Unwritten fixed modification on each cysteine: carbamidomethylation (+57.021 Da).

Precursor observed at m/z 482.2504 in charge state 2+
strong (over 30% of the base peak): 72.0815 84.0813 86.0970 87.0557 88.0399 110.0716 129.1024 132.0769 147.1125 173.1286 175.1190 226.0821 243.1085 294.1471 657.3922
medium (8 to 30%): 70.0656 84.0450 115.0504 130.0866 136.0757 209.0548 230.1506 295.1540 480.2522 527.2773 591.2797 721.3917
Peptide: NQLQSVM(ox)K
Posterior probability: 0.99
Molecular formula: C39H70N12O14S
Theoretical neutral mass: 962.4855 Da
Precursor mass error: +0.8 ppm
Share of listed intensity explained: 64%
Backbone bonds with an ion: 4 of 7
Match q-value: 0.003
Precursor neutral mass: 962.486 Da
Peak identities:
72.0815,imm V
84.0450,imm Q-NH3
84.0813,imm K-NH3
86.0970,imm L/I
87.0557,a1
129.1024,y1-H2O
130.0866,y1-NH3
147.1125,y1
226.0821,b2-NH3
230.1506,y2-CH4SO
243.1085,b2
294.1471,y2
480.2522,y4
591.2797,y5-NH3
657.3922,y6-CH4SO
721.3917,y6

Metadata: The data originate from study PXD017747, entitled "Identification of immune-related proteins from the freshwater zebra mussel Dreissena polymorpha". The sample derives from Dreissena polymorpha. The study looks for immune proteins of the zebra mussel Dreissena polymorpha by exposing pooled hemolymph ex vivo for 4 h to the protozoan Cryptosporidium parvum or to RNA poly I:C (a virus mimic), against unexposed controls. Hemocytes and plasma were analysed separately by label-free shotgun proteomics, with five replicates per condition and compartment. Protein digestion was performed with trypsin. Recorded on Q Exactive HF.